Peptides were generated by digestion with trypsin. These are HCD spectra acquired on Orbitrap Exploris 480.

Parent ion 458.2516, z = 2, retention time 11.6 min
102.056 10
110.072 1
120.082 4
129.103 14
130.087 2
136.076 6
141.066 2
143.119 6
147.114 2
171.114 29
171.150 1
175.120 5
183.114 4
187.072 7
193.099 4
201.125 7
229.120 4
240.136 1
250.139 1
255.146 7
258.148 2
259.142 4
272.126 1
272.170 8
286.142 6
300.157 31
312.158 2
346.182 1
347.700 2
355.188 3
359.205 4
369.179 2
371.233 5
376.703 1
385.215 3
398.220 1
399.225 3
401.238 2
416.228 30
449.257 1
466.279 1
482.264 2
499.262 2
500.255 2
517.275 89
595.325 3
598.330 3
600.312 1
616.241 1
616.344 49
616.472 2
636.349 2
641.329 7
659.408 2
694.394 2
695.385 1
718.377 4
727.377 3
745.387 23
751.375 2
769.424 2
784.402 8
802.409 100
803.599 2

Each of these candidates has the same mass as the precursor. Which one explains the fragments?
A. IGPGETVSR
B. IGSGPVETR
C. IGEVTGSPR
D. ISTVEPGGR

IGEVTGSPR (C). Matches among the b and y ions: 4 for A, 5 for B, 12 for C and 4 for D.

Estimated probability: 99%
Interpreted peaks:
y1 175.120
y2 272.170
y3 359.205
y4 416.228
y5 517.275
y5++ 259.142
y6 616.344
y7 745.387
y8 802.409
b2 171.114
b3 300.157
b4 399.225
y2-NH3 255.146
y4-H2O 398.220
y5-H2O 499.262
y5-H2O++ 250.139
y6-H2O 598.330
y7-H2O 727.377
y8-H2O 784.402
b5-H2O 482.264
a2 143.119
a4 371.233
int. VT-H2O 183.114
int. GE 187.072
int. VT 201.125
int. EV 229.120
int. VTG-H2O 240.136
int. VTG 258.148
int. GEV 286.142
imm E 102.056